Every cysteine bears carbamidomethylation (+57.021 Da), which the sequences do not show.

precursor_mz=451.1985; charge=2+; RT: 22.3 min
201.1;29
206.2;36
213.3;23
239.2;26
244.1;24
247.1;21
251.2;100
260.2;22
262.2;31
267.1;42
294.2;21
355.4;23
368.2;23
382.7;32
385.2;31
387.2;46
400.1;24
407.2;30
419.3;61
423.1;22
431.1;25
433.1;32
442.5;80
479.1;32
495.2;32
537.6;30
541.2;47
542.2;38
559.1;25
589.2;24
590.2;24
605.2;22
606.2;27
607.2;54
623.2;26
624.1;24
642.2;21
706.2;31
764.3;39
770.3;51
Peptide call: MFQNSM[+15.9949]K, probability 0.75; alternatively M[+15.9949]FQNSMK, probability 0.20
Too few site-determining ions to place the modification firmly.
Source protein: 2-oxoglutarate dehydrogenase E1 component (odhA, P23129); Species: Bacillus subtilis; Precursor neutral mass: 900.382 Da
Peak labels under the best match:
251.2  a(2)
294.2  y(2)
407.2  b(3)
442.5  p-H2O^2
495.2  y(4)
590.2  b(5)-H2O
605.2  y(5)-H2O
606.2  y(5)-NH3
623.2  y(5)
770.3  y(6)

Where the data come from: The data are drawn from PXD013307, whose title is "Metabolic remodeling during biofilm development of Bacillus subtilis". Sample species: Bacillus subtilis subsp. subtilis NCIB 3610 = ATCC 6051 = DSM 10. The sample: strain: NCIB 3610; material: pellicle biofilm cells; time: 32 h. The peptides come from proteins digested with trypsin. For these spectra the fragmentation method was HCD. The fragment scans are low resolution (about ±0.5 m/z).